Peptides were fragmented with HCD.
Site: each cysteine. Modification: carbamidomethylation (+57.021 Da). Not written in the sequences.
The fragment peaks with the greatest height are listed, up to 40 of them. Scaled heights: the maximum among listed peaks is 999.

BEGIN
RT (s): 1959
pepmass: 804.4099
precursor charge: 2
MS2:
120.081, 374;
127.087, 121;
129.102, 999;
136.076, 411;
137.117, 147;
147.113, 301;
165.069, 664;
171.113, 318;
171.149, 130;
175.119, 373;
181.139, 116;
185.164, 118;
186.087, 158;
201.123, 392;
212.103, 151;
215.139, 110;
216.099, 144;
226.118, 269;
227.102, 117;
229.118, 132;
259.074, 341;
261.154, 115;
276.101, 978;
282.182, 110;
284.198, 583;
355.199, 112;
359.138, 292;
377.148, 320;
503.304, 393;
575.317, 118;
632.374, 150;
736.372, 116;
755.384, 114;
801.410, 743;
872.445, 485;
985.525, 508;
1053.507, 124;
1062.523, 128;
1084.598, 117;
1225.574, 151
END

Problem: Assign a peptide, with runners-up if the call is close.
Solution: M(+15.99)QTFVLAPEGSVANK
Match probability: 0.99

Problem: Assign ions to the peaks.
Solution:
- Imm-F, 120.081
- y1-H2O, 129.102
- y1, 147.113
- internal VA, 171.113
- internal AN, 186.087
- b2-CH4SO, 212.103
- internal PE, 227.102
- b2-NH3, 259.074
- y2, 261.154
- b2, 276.101
- internal LAP, 282.182
- internal VLA, 284.198
- b3-H2O, 359.138
- b3, 377.148
- y6, 575.317
- b6, 736.372
- y8, 801.410
- y9, 872.445
- y10, 985.525
- y11, 1084.598

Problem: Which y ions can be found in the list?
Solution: y1, y2, y6, y8, y9, y10 and y11.

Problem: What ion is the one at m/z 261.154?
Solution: m/z 261.154, ion y2, the last 2 residues (NK), charge 1+.

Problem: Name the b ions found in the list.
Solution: b2, b3 and b6.